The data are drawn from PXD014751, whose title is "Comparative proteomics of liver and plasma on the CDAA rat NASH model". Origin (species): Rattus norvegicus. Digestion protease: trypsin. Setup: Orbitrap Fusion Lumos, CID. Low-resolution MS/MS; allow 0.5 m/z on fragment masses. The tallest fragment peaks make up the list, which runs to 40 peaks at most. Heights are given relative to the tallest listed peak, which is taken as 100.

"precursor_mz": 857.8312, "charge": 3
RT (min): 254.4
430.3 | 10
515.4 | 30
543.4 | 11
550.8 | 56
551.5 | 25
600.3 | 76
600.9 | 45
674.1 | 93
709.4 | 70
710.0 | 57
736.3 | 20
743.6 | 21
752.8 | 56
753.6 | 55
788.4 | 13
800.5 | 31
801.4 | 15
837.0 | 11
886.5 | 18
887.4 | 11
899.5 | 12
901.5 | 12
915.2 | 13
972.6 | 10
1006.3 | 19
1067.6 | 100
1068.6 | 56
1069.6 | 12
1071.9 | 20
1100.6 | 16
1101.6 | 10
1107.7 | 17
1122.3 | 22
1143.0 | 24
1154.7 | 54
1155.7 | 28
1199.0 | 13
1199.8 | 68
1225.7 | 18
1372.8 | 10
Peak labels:
y4: 430.3
b9 2+: 515.4
y5: 543.4
b10 2+: 550.8
b12 2+: 674.1
b13 2+: 709.4
y15 2+: 736.3
y7: 743.6
b14 2+: 752.8
b6: 788.4
y8 or y17 2+: 800.5
b16 2+: 837.0
b17 2+: 886.5
y9: 899.5
b7: 901.5
b18 2+: 915.2
b8: 972.6
b20-H2O 2+: 1006.3
y11: 1067.6
y11 iso1: 1068.6
b21 2+: 1071.9
b10: 1100.6
b10 iso1: 1101.6
b23 2+ or y24 2+: 1143.0
y12: 1154.7
y12 iso1: 1155.7
b24 2+: 1199.0
y13: 1225.7
y14: 1372.8
Assignment: (+229.16)-GMLTGVIAGAVFASPAVGSILAAIR
How sure: 99%
Modified residues: a TMT 6/10/11-plex tag on the N-terminus
Calculated monoisotopic mass: 2570.4821 Da
Error: -4.0 ppm
Intensity explained: 68%
Bond coverage: 15 of 24
From protein: Triokinase/FMN cyclase (Tkfc, Q4KLZ6)
Protein positions: 70-94
Species: Rattus norvegicus
Residues whose order the peaks leave open: G1-V6, P15-A16, S19-I20, A22-I24